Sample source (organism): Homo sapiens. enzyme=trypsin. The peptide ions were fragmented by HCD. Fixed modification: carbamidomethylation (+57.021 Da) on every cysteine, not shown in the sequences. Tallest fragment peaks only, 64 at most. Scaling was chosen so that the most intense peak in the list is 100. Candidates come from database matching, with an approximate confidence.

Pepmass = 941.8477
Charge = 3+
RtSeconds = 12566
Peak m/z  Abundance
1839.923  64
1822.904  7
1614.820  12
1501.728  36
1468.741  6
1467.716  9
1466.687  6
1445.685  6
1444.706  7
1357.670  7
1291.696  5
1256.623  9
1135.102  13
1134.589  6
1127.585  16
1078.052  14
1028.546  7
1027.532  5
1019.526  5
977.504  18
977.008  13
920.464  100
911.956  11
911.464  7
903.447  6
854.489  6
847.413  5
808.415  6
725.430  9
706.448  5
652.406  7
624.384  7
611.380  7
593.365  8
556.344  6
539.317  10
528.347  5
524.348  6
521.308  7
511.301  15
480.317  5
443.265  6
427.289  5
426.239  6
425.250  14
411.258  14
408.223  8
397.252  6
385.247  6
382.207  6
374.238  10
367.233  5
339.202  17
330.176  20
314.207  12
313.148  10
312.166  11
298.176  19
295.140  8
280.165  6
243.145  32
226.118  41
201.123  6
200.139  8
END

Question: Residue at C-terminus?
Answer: It is lysine (K).

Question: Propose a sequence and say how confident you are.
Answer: [+43.0058]-AKSLLLTTIPQIGSTEWSETLHNLK, secure

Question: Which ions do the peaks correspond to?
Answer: {"internal SL": 201.123, "b2-NH3": 226.118, "b2": 243.145, "b3-H2O": 312.166, "b3-NH3": 313.148, "internal SLL": 314.207, "b3": 330.176, "internal IPQ": 339.202, "y3": 374.238, "b4-H2O": 425.250, "b4-NH3": 426.239, "internal SLLL": 427.289, "b4": 443.265, "y4": 511.301, "a5": 528.347, "b5-NH3": 539.317, "b5": 556.344, "y5": 624.384, "b6-NH3": 652.406, "y6": 725.430, "y16-H2O^2": 911.464, "y16-NH3^2": 911.956, "y16^2": 920.464, "y17^2": 977.008, "y17^2 isotope": 977.504, "y18^2": 1027.532, "y19^2": 1078.052, "y9": 1127.585, "y20^2": 1134.589, "y10": 1256.623, "y11": 1357.670, "y12": 1444.706, "y13": 1501.728, "y14": 1614.820, "y16-NH3": 1822.904, "y16": 1839.923}

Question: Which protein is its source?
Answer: S-methyl-5'-thioadenosine phosphorylase (MTAP, Q13126), residues 247 to 271.

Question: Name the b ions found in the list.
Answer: b2, b3, b4 and b5.